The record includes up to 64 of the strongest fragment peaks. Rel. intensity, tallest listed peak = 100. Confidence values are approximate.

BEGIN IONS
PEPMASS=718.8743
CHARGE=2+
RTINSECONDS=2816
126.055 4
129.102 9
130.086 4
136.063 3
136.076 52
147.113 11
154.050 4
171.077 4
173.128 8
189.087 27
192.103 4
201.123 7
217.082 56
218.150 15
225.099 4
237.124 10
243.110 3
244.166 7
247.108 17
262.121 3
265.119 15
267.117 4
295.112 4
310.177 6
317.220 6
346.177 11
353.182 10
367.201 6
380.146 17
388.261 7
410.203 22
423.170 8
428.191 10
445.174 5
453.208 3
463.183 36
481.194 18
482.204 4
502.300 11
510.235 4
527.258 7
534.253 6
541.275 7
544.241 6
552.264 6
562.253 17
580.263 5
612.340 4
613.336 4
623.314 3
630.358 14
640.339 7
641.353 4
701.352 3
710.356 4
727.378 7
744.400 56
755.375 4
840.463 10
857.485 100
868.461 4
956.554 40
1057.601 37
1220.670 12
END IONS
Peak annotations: 147.113: y1 +K; 218.150: y2 +A; 317.220: y3 +V; 388.261: y4 +A; 502.300: y5 +N; 630.358: y6 +Q; 744.400: y7 +N; 857.485: y8 +I; 956.554: y9 +V; 1057.601: y10 +T; 1220.670: y11 +Y; 217.082: b2 +SE; 380.146: b3 +Y; 481.194: b4 +T; 580.263: b5 +V; 129.102: y1-H2O; 130.086: y1-NH3; 201.123: y2-NH3; 613.336: y6-NH3; 727.378: y7-NH3; 840.463: y8-NH3; 463.183: b4-H2O; 562.253: b5-H2O; 189.087: a2; 552.264: a5; 710.356: precursor-NH3 2+; 237.124: internal YT-CO; 243.110: internal NQ; 247.108: internal YT-H2O; 265.119: internal YT; 428.191: internal NQNA; 136.076: Imm-Y
Proposed peptide: SEYTVINQNAVAK
P(correct): 0.99
PTMs: none; Elemental formula: C62H101N17O22; Precursor error: +2.3 ppm; Intensity explained: 78%; Bonds covered: 11 of 12; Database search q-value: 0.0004; Protein: Alcohol dehydrogenase 8a (adh8a, Q6P0S5); Precursor neutral mass: 1435.734 Da; Order taken from the database: S1-E2

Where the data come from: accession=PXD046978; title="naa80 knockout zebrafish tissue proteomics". Sample organism: Danio rerio. Recorded for this sample: material: gut; genotype: wild type. The enzyme used for digestion was trypsin. Run on Orbitrap Exploris 480, fragmented with HCD.